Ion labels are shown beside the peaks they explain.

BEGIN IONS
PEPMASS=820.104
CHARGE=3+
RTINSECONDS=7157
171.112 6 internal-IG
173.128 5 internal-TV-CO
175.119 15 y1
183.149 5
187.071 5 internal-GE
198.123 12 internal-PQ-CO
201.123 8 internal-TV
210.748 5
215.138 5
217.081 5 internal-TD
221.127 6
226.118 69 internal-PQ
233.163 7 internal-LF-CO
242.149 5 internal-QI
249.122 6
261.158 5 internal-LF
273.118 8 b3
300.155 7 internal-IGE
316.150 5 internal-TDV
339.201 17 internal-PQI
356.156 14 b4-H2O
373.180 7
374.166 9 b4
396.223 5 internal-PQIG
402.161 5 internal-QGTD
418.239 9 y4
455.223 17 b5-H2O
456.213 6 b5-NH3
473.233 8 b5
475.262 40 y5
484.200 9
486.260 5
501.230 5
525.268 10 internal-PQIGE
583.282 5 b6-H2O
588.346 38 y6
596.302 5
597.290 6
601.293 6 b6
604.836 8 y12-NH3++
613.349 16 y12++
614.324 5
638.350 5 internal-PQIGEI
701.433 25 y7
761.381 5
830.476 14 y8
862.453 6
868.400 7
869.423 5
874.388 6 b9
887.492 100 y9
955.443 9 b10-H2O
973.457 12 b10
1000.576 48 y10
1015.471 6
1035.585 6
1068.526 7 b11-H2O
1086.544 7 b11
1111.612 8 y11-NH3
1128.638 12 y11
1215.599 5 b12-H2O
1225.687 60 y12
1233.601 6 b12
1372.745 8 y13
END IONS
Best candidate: SGQTVQGTDVLFPQIGEIIGGSVR
ID confidence: near certain, 99%
Next best: -
Theoretical neutral mass: 2457.2864 Da | Backbone bonds with an ion: 17 of 23 | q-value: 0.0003 | Residues whose order the peaks leave open: S1-Q3, G7-D9, G21-V23

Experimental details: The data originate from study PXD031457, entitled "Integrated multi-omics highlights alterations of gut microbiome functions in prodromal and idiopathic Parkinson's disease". Sample details: organism: human gut metagenome; material: feces. Enzyme used for proteolysis: trypsin. Mass spectrometer: Q Exactive HF.